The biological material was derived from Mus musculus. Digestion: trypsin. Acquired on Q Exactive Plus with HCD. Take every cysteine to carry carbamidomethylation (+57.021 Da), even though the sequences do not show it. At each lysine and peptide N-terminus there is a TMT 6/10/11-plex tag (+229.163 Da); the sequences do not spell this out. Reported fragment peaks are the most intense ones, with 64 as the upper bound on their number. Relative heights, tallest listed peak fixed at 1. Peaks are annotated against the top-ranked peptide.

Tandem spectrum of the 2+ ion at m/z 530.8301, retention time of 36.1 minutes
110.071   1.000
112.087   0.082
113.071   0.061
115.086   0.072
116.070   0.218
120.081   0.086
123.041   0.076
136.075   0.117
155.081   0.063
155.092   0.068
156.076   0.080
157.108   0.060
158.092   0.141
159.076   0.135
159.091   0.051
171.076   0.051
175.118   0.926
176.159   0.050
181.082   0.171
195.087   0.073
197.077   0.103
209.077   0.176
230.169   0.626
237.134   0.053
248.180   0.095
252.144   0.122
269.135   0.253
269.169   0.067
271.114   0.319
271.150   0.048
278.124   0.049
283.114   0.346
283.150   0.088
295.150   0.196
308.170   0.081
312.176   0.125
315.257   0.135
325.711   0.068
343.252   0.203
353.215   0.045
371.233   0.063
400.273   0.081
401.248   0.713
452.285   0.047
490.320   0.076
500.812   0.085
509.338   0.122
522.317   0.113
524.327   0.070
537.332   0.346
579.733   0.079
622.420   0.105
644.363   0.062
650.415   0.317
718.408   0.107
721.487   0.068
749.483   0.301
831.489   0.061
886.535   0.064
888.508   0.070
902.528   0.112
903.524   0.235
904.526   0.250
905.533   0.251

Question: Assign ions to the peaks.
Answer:
| m/z | ion |
|---|---|
| 175.118 | y1 +R |
| 312.176 | y2 +H |
| 524.327 | y4 +LV |
| 718.408 | y6 +GH |
| 343.252 | b1 +L |
| 400.273 | b2 +G |
| 537.332 | b3 +H |
| 650.415 | b4 +L |
| 325.711 | b4++ |
| 749.483 | b5 +V |
| 886.535 | b6 +H |
| 157.108 | y1-H2O |
| 158.092 | y1-NH3 |
| 295.150 | y2-NH3 |
| 644.363 | y5-NH3 |
| 315.257 | a1 |
| 509.338 | a3 |
| 622.420 | a4 |
| 721.487 | a5 |
| 522.317 | precursor-NH3++ |
| 195.087 | GH internal |
| 237.134 | VH internal |
| 308.170 | GHL internal |
| 110.071 | immonium H |
| 112.087 | immonium R-NH3 |
| 230.169 | intact tag |

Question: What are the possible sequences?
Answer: LGHLVHR
Conf.: 0.99

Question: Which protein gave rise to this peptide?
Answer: Large ribosomal subunit protein eL8 (Rpl7a, P12970), residues 190 to 196.

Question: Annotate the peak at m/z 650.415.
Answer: m/z 650.415 is due to b4, that is, the first 4 residues (LGHL), charge 1+.

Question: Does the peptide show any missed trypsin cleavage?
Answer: No site was missed.